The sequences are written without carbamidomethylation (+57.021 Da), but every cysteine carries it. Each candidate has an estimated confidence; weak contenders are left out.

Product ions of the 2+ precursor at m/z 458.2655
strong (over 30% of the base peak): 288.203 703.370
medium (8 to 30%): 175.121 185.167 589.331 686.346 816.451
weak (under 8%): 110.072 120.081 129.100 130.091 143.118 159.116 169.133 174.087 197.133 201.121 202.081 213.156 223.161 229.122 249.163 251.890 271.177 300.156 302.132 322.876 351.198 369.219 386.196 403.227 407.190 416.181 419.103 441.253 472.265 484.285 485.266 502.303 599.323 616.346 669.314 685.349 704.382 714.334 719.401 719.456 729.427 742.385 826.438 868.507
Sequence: VINSVDIR
ID confidence: 0.99
Competing matches: nothing close
Chemical formula: C39H70N12O13; Calculated mass: 914.5185 Da; Precursor error: -2.3 ppm; Share of listed intensity explained: 77%; From protein: WD repeat-containing protein 1 (WDR1, G1SHS7); Residues: 132-139; Species: Oryctolagus cuniculus; Measured neutral mass: 914.516 Da; Order not fixed by the main ion series: none
Interpreted peaks: {"internal NS-CO": 174.087, "y1": 175.121, "a2": 185.167, "internal NS": 202.081, "b2": 213.156, "y2-NH3": 271.177, "y2": 288.203, "internal SVD": 302.132, "y3-NH3": 386.196, "y3": 403.227, "y4-H2O": 484.285, "y4-NH3": 485.266, "y4": 502.303, "y5": 589.331, "y6-NH3": 686.346, "y6": 703.370, "y7": 816.451}

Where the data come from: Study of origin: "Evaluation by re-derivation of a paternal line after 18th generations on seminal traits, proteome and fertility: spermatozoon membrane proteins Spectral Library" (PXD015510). The sample material stems from Oryctolagus cuniculus cuniculus. Sample details: strain: paternal line R; material: spermatozoa. The digesting enzyme was trypsin. The measurements were made on TripleTOF 5600.